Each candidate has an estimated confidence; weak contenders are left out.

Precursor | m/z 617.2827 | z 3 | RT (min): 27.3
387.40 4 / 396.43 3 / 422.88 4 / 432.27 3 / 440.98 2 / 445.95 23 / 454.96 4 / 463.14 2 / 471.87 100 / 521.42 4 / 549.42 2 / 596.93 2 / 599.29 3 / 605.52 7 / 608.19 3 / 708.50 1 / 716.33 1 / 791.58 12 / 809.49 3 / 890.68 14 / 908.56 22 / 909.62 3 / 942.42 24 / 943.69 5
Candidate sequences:
1) (+229.16)-S(+79.97)LPTTVPES(+79.97)PNYR 85%
2) (+229.16)-SLPT(+79.97)TVPES(+79.97)PNYR 10%
The fragments leave the site open.
Elemental formula: C72[13C]4H123N18[15N]O30P2
Precursor error: -0.0 ppm
Intensity explained: 79%
Bond coverage: 5 of 12
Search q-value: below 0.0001
Protein match: La-related protein 1 (LARP1, Q6PKG0)
Residues: 766-778
Taxon: Homo sapiens
Precursor neutral mass: 1848.826 Da
Order not shown by the fragments: S1-T4, P7-E8, P10-R13
Peak identities, assuming the first: y7-H3PO4^2 (422.88), b6-H2O^2 (445.95), y7^2 (471.87), y8^2 (521.42), y4 (549.42), b4 (708.50), y5 (716.33), b5-H2O (791.58), b5 (809.49), b6 (908.56), b6 M+1 (909.62), y7 (942.42)

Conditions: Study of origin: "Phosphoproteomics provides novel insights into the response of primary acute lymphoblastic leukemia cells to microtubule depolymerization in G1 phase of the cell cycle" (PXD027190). The sample was sourced from Homo sapiens. Recorded for this sample: strain: ALL-5 primary acute lymphoblastic leukemia cells; material: cells (G1 phase, elutriated); health: acute lymphoblastic leukemia; medium: Iscove's Modified Dulbecco's Medium with supplements; extract: phosphopeptide enriched (TiO2 and Fe-NTA). The proteins underwent trypsin digestion. Which instrument? Orbitrap Fusion Lumos. The fragment scans are low resolution (about ±0.5 m/z).